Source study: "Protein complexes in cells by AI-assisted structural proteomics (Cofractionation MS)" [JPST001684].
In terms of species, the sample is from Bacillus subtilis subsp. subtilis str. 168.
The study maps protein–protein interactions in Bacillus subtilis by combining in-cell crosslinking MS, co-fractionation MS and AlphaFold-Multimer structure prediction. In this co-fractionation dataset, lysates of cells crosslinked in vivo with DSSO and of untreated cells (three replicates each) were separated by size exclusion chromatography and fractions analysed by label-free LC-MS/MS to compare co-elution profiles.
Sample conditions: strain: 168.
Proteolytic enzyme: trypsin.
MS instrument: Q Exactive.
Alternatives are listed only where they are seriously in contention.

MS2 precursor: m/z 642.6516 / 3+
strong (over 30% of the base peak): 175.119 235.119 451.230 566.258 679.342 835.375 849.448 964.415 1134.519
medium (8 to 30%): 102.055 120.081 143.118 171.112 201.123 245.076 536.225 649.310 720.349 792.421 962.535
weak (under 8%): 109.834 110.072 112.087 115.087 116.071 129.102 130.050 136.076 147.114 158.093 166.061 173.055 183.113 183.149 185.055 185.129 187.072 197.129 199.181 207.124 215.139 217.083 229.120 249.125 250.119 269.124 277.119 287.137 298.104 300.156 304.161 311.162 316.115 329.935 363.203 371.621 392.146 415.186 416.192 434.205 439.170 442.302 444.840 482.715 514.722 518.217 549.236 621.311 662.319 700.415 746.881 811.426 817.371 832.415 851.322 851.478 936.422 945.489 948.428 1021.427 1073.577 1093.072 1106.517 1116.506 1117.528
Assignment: PHWDIADELGILDFER, probability 95%
Modifications: none | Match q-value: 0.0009 | Organism: Bacillus subtilis | Measured neutral mass: 1924.933 Da
Annotation: 175.119 (y1); 304.161 (y2); 451.230 (y3); 566.258 (y4); 679.342 (y5); 792.421 (y6); 849.448 (y7); 962.535 (y8); 235.119 (b2); 536.225 (b4); 649.310 (b5); 720.349 (b6); 835.375 (b7); 964.415 (b8); 482.715 (b8^2); 1134.519 (b10); 158.093 (y1-17); 287.137 (y2-17); 434.205 (y3-17); 549.236 (y4-17); 662.319 (y5-17); 832.415 (y7-17); 518.217 (b4-18); 817.371 (b7-18); 1116.506 (b10-18); 207.124 (a2); 621.311 (a5); 936.422 (a8); 143.118 (LG-28 internal); 171.112 (LG internal); 185.129 (IA internal); 187.072 (AD internal); 201.123 (DI-28 internal); 217.083 (DE-28 internal); 229.120 (DI internal); 245.076 (DE internal); 249.125 (FE-28 internal); 277.119 (FE internal); 298.104 (ADE-18 internal); 300.156 (DIA internal); 316.115 (ADE internal); 392.146 (DFE internal); 439.170 (HWD internal); 102.055 (E immonium); 110.072 (H immonium); 112.087 (R-17 immonium); 120.081 (F immonium)